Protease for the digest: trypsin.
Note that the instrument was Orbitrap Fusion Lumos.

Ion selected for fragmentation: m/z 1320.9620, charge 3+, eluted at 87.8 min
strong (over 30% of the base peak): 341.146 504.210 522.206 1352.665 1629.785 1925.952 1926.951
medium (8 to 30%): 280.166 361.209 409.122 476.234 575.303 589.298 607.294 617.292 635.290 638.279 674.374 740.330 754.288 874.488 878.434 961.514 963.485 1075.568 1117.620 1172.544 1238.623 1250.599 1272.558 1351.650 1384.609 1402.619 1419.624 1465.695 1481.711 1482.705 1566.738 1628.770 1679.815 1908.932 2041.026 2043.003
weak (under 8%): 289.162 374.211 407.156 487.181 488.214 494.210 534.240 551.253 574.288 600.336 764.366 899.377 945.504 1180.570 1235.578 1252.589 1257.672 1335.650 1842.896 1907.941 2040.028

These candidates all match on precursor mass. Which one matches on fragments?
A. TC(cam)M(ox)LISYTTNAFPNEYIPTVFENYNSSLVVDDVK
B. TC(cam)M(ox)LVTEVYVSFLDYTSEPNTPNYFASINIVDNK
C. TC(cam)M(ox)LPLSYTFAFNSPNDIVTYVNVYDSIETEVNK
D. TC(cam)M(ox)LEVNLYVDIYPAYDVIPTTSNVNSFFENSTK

(A)
b and y ions matched in the spectrum: 18 for A, 2 for B, 2 for C and 3 for D.

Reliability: 99%
Ions assigned:
341.146  internal PNE
361.209  y3
374.211  internal M(ox)LI
407.156  internal NEY
409.122  b3
476.234  y4
488.214  internal FPNE
494.210  a4
504.210  internal PNEY
522.206  b4
534.240  internal C(cam)M(ox)LI
574.288  internal PTVFE
575.303  y5
607.294  a5
617.292  internal PNEYI
635.290  b5
674.374  y6
874.488  y8
961.514  y9
963.485  y17++
1075.568  y10
1238.623  y11
1272.558  b11
1335.650  y12-NH3
1352.665  y12
1402.619  b12-NH3
1419.624  b12
1481.711  y13
1482.705  y13 isotope
1628.770  y14
1629.785  y14 isotope
1907.941  y17-H2O
1908.932  y17-NH3
1925.952  y17
1926.951  y17 isotope